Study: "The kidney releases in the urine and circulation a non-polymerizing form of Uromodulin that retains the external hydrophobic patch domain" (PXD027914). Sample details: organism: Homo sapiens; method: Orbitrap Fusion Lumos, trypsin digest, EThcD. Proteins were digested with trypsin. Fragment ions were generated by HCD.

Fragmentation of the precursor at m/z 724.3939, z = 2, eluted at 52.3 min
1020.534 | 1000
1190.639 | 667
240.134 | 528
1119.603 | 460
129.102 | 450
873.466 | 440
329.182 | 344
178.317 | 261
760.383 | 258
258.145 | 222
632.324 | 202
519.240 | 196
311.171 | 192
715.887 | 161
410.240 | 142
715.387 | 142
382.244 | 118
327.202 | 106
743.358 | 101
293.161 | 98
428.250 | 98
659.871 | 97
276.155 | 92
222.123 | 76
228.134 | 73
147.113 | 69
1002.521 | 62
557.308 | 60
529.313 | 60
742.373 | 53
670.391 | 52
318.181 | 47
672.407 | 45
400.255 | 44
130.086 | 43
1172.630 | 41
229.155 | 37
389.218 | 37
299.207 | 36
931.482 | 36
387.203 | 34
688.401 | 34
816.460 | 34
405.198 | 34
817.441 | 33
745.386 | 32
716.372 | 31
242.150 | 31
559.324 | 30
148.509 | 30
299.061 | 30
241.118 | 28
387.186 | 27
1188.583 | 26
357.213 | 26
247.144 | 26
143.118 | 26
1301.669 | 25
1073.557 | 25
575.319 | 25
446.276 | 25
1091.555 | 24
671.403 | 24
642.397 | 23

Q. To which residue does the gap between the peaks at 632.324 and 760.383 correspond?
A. A residue mass of 128.059, that of glutamine (Q), matches the observed gap of 128.059.

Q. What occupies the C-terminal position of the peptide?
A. Residue: lysine (K).

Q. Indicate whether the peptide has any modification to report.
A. No, nothing to report.

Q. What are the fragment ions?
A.
- 129.102: y1-H2O
- 130.086: y1-NH3
- 147.113: y1
- 228.134: internal LN
- 240.134: b2-H2O
- 241.118: b2-NH3
- 242.150: internal LQ
- 247.144: internal VF
- 258.145: b2
- 276.155: y2
- 299.207: internal KAV
- 311.171: b3-H2O
- 318.181: internal AVF
- 329.182: b3
- 387.186: y3-H2O
- 389.218: internal FLQ
- 400.255: a4
- 405.198: y3
- 410.240: b4-H2O
- 428.250: b4
- 446.276: internal KAVF
- 519.240: y4
- 557.308: b5-H2O
- 575.319: b5
- 632.324: y5
- 659.871: y11++
- 670.391: b6-H2O
- 688.401: b6
- 715.387: precursor-H2O++
- 715.887: precursor-H2O++ isotope
- 742.373: y6-H2O
- 743.358: y6-NH3
- 760.383: y6
- 816.460: b7
- 873.466: y7
- 1002.521: y8-H2O
- 1020.534: y8
- 1119.603: y9
- 1172.630: b10
- 1190.639: y10
- 1301.669: b11

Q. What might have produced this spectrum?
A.
  EKAVFLQLNEEK - firm

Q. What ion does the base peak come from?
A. The ion y8 accounts for m/z 1020.534: the last 8 residues (FLQLNEEK), charge 1+.